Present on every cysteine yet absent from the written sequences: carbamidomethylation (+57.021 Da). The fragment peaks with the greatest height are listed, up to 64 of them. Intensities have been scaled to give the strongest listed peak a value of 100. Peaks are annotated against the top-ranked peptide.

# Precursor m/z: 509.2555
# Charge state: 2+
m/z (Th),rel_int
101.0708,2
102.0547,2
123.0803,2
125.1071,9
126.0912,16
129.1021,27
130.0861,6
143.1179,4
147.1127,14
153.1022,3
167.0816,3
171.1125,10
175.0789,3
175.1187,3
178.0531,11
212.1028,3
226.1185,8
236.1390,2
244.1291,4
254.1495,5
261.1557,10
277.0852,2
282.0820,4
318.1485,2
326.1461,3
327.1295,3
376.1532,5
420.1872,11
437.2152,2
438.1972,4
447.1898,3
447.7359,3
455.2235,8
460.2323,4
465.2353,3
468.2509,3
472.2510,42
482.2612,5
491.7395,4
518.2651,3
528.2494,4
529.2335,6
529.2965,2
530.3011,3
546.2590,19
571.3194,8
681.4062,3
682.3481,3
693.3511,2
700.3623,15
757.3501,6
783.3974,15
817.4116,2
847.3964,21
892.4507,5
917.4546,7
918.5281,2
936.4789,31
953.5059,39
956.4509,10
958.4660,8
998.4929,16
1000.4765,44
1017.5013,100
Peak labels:
147.1127  y1 +K
261.1557  y2 +N
472.2510  y4 +PN
571.3194  y5 +V
700.3623  y6 +E
847.3964  y7 +M(ox)
171.1125  b1 +(ac)-K
318.1485  b2 +M(ox)
447.1898  b3 +E
546.2590  b4 +V
757.3501  b6 +PN
129.1021  y1-H2O
130.0861  y1-NH3
244.1291  y2-NH3
455.2235  y4-NH3
682.3481  y6-H2O
783.3974  y7-CH4SO
254.1495  b2-CH4SO
482.2612  b4-CH4SO
528.2494  b4-H2O
529.2335  b4-NH3
693.3511  b6-CH4SO
143.1179  a1
518.2651  a4
1017.5013  prec
326.1461  PNN internal
376.1532  M(ox)EV internal
102.0547  Imm-E
Candidates:
  (ac)-KM(ox)EVPNNK: 0.90
Calculated monoisotopic mass: 1016.4961 Da
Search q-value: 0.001
Precursor neutral mass: 1016.496 Da

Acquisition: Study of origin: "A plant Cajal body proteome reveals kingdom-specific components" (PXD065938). Organism of origin: Nicotiana benthamiana. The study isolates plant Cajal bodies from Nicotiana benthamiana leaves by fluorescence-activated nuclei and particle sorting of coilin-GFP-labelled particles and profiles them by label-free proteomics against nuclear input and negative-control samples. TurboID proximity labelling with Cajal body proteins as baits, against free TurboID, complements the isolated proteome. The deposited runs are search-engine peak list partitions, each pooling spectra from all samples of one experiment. Recorded for this sample: material: leaf nuclear fractions and isolated Cajal bodies; extract: fluorescence-activated sorted nuclei and particles, crosslink reversed; method: label-free, Orbitrap Exploris 480, top20 HCD; pooled peak list. Protein cleavage by trypsin. Fragments with a clear isotope pattern were recalculated as singly charged ions.